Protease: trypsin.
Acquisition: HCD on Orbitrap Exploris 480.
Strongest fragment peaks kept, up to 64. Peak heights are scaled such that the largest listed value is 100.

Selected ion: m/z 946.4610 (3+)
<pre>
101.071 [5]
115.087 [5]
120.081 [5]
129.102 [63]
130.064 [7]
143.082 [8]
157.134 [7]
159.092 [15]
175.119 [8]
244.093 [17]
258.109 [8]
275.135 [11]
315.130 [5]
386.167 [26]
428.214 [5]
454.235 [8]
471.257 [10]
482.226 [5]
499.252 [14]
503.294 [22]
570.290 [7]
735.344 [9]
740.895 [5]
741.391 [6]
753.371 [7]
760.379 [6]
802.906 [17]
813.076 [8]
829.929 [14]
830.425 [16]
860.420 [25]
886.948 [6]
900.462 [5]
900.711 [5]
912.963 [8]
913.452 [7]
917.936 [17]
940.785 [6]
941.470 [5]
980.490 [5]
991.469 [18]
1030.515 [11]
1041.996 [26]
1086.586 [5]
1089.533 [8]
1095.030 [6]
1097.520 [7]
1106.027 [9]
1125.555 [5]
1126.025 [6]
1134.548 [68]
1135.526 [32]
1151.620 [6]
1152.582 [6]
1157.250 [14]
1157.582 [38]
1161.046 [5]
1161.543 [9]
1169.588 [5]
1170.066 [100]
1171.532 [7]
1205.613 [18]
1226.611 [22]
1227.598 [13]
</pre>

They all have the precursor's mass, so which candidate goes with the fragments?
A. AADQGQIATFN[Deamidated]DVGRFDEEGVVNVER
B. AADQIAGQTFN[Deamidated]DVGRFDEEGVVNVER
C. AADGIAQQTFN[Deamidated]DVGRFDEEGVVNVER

B = AADQIAGQTFN[Deamidated]DVGRFDEEGVVNVER. Per candidate, the matched b and y ions number 13 for A, 18 for B and 16 for C.

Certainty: good, 90%
Ion assignments: imm. Q (101.071), a_2 (115.087), imm. F (120.081), b_2 (143.082), y_1 (175.119), internal DQ (244.093), b_3 (258.109), internal ADQ (315.130), b_4 (386.167), internal ADQI (428.214), a_5 (471.257), b_5-NH3 (482.226), b_5 (499.252), b_6 (570.290), y_13(2+) (753.371), y_14(2+) (802.906), y_15(2+) (860.420), y_16(2+) (917.936), parent-NH3(3+) (940.785), y_17(2+) (991.469), y_9 (1030.515), y_18(2+) (1041.996), y_19-NH3(2+) (1097.520), y_19(2+) (1106.027), y_20-NH3(2+) (1126.025), y_20(2+) (1134.548), b_22(2+) (1161.046), y_21-NH3(2+) (1161.543), y_21(2+) (1170.066), y_22(2+) (1226.611)